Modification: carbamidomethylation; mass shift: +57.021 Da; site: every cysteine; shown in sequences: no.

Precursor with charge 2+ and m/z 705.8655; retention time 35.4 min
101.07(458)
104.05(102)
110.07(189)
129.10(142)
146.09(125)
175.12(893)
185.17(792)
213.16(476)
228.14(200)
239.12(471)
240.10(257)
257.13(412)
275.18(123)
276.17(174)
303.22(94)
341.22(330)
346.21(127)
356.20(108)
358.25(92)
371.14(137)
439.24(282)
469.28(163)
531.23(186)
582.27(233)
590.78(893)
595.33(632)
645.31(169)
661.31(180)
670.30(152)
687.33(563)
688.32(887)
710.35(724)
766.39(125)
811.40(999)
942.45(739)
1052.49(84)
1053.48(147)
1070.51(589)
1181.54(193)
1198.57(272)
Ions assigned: 175.12 y1+ +R, 276.17 y2+ +T, 439.24 y3+ +Y, 595.33 y5+ +GV, 710.35 y6+ +N[Deamidated], 811.40 y7+ +T, 942.45 y8+ +M, 1070.51 y9+ +Q, 1198.57 y10+ +Q, 213.16 b2+ +IV, 341.22 b3+ +Q, 469.28 b4+ +Q, 1052.49 y9-H2O+, 1053.48 y9-NH3+, 1181.54 y10-NH3+, 590.78 y10-H2O++, 185.17 a2+, 228.14 internal VQ, 257.13 internal QQ, 356.20 internal VQQ, 101.07 imm. Q, 104.05 imm. M
Matches:
1. IVQQMTN[Deamidated]GVYTR, near certain
PTMs: deamidation on N7
Formula: C60H99N17O20S
Calculated mass: 1409.6973 Da
Precursor mass error: +13.6 ppm
Intensity explained: 69%
Backbone bonds with an ion: 9 of 11
Order taken from the database: I1-V2, G8-V9

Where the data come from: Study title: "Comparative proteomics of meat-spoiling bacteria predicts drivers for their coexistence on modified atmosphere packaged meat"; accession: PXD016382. Sample details: material: bacterial cells; medium: meat simulation medium; time: exponential growth phase. The protein sample was treated with trypsin for digestion. The measurements used Q Exactive HF-X as the mass spectrometer and HCD for fragmentation.